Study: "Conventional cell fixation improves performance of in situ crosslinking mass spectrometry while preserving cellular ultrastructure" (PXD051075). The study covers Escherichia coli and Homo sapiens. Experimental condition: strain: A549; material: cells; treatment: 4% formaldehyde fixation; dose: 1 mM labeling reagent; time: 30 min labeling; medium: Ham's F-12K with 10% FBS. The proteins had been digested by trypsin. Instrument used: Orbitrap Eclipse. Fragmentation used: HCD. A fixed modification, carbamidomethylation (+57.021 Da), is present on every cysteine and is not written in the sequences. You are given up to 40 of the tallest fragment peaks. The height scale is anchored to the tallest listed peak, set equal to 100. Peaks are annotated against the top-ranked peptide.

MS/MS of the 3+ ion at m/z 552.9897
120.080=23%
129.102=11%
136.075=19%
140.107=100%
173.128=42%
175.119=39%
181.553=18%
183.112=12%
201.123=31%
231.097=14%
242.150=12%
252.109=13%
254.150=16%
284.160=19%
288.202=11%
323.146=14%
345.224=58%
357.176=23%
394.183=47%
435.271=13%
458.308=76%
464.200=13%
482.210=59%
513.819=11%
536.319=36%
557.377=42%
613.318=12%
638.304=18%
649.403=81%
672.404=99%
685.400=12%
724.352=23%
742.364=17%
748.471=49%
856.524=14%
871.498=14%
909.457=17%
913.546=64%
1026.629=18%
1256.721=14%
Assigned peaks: a2 at 173.13, y1 at 175.12, b2-H2O at 183.11, b2 at 201.12, int. TE at 231.10, int. GK(prop) at 242.15, b3-H2O at 284.16, y2 at 288.20, y3 at 345.22, int. GK(prop)D at 357.18, y4 at 458.31, y9++ at 513.82, y5 at 557.38, b6-H2O at 613.32, y6 at 672.40, y7 at 856.52, y8 at 913.55, y9 at 1026.63, y11 at 1256.72
Top candidate: VTTVTEIGK(prop)DVIGLR
Confidence: probable
Modified residues: propionylation on K9
Chemical formula: C73H129N19O24
Theoretical neutral mass: 1655.9458 Da
Intensity explained: 50%
Cleavages seen: 11 of 14
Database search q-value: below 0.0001
Organism: Homo sapiens
Neutral mass: 1655.947 Da
Residues whose order the peaks leave open: V1-T2, T3-V4, T5-E6